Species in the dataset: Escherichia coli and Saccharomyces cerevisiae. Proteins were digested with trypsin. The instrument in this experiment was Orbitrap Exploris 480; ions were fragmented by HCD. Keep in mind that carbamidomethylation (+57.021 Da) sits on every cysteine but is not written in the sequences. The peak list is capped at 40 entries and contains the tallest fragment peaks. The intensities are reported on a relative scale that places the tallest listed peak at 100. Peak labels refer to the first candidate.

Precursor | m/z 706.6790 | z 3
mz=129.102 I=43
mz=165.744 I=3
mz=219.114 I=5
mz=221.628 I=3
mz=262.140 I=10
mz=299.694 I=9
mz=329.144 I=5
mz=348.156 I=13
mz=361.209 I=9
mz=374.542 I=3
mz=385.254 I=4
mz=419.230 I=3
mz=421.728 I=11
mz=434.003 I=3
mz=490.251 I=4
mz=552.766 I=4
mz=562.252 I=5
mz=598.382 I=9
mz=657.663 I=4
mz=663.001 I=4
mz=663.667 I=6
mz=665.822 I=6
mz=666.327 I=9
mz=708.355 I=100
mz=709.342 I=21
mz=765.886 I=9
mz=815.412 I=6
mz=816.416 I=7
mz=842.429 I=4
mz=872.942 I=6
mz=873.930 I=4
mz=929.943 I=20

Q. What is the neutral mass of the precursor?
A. Neutral mass = 3 × (m/z − 1.00728) = 2117.015 Da.

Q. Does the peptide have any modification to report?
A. Yes, it is modified: deamidation on N13.

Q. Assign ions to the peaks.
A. 299.694 [y5^2] | 329.144 [internal NDV] | 385.254 [y3] | 421.728 [y7^2] | 552.766 [y9^2] | 598.382 [y5] | 663.001 [y17^3] | 665.822 [y11^2] | 709.342 [y12^2] | 765.886 [y13^2] | 815.412 [y14^2] | 872.942 [y15^2] | 929.943 [y16^2]

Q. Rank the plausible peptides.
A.
#1 MKNDVISPEFDEN[+0.9840]GRPLR: 98%